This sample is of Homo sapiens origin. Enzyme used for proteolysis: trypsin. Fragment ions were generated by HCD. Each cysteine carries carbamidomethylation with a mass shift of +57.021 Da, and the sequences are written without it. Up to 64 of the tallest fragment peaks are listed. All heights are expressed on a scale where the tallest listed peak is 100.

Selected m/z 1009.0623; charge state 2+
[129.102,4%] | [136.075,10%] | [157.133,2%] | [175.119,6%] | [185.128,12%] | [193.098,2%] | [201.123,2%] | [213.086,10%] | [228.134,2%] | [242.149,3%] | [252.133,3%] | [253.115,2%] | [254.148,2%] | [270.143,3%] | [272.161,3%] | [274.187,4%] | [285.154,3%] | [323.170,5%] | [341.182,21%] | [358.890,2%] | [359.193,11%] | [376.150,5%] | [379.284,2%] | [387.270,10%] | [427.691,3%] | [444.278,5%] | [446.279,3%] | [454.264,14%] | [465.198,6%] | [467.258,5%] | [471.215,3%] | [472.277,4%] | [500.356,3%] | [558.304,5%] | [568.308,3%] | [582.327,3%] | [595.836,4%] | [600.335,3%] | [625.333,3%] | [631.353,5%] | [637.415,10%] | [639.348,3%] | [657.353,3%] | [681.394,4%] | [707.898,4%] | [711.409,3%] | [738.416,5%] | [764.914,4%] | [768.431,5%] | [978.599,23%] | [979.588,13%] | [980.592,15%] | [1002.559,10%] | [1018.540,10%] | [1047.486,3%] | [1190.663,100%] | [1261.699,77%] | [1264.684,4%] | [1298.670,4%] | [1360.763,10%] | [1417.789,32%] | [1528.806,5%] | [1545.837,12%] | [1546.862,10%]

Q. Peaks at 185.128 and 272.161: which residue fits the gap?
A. The step is 87.033; serine (S) has residue mass 87.032 and matches it.

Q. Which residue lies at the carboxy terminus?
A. It is arginine (R).

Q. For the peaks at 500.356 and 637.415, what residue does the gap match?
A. The separation is 137.059, consistent with histidine (H) at residue mass 137.059.

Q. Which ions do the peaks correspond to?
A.
mz,ion
175.12,y1
274.19,y2
387.27,y3
500.36,y4
637.42,y5
1190.66,y11
595.84,y11^2
1261.70,y12
631.35,y12^2
1360.76,y13
1417.79,y14
1545.84,y15
185.13,b2
272.16,b3
359.19,b4
472.28,b5
600.34,b6
657.35,b7
1528.81,y15-17
764.91,y15-17^2
254.15,b3-18
341.18,b4-18
454.26,b5-18
582.33,b6-18
639.35,b7-18
738.42,b8-18
157.13,a2
444.28,a5
201.12,internal LS
213.09,internal PD
228.13,internal GVA
242.15,internal IQ
285.15,internal QGV

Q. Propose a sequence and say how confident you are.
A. ALSSIQGVAPDGANVHLIVR (near certain, 99%)

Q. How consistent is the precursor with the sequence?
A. m/z (calc) = 1009.0631; error = -0.8 ppm.

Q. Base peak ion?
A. The ion observed at m/z 1190.663 is y11. It represents the last 11 residues (PDGANVHLIVR), charge 1+.

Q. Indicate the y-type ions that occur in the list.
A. y1, y2, y3, y4, y5, y11, y12, y13, y14 and y15.